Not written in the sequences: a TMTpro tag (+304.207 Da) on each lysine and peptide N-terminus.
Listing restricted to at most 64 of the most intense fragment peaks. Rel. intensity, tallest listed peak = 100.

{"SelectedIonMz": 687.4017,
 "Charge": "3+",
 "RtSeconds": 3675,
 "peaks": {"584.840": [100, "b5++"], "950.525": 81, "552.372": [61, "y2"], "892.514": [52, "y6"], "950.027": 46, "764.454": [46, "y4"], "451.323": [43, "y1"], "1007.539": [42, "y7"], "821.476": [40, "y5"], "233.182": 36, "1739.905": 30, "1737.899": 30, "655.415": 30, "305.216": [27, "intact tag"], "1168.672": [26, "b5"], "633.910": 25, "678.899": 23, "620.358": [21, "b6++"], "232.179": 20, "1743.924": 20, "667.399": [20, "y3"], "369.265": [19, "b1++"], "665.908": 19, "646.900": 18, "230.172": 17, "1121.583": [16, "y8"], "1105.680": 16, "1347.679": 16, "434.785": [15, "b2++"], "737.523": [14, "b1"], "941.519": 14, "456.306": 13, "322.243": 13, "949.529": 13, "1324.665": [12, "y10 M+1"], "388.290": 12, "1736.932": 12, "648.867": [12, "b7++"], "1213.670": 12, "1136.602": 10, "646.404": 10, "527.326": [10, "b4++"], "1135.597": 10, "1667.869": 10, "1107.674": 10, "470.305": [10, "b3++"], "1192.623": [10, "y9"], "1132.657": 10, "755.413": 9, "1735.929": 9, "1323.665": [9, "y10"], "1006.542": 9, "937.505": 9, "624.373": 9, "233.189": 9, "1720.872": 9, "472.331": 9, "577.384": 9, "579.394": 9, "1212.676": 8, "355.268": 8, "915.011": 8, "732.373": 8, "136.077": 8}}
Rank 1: KMANDAGPDTK, probable, 90%
Modified residues: only the fixed ones | Matched intensity: 46% | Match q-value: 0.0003 | Protein: ATP-dependent RNA helicase DDX18 (Ddx18, Q8K363) | Precursor neutral mass: 2059.183 Da | Order not shown by the fragments: none

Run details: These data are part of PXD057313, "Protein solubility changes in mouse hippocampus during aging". Sampled organism(s): Mus musculus. Experimental condition: run type: fraction series; material: hippocampus; fraction: 1. Enzyme: trypsin. Precursors were fragmented using HCD; instrument: Orbitrap Exploris 480.